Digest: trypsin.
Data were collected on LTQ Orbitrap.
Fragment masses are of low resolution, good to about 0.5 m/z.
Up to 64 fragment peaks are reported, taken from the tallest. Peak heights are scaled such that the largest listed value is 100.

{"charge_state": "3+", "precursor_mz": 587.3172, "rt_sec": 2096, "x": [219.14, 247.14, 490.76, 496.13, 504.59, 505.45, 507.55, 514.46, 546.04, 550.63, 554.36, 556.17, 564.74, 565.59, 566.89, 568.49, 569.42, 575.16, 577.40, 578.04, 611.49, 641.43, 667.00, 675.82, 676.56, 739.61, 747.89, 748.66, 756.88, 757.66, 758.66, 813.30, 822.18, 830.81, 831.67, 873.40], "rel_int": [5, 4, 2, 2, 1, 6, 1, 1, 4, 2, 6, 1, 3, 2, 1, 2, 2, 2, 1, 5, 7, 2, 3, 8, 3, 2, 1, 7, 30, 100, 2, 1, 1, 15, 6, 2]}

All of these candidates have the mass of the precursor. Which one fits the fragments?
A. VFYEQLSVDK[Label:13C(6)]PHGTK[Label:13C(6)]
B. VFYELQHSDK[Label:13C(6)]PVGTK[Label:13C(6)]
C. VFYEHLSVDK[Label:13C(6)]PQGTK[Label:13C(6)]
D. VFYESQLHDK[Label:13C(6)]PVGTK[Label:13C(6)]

Chosen: B (VFYELQHSDK[Label:13C(6)]PVGTK[Label:13C(6)]). Matched fragment ions of the b and y series: 7 for A, 10 for B, 7 for C and 8 for D.

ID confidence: 99%
Explained peaks:
a2: 219.14
b2: 247.14
y9²⁺: 490.76
y13³⁺: 505.45
y11²⁺: 611.49
y6: 641.43
b11²⁺ or y12²⁺: 675.82
y13²⁺: 757.66
y14²⁺: 830.81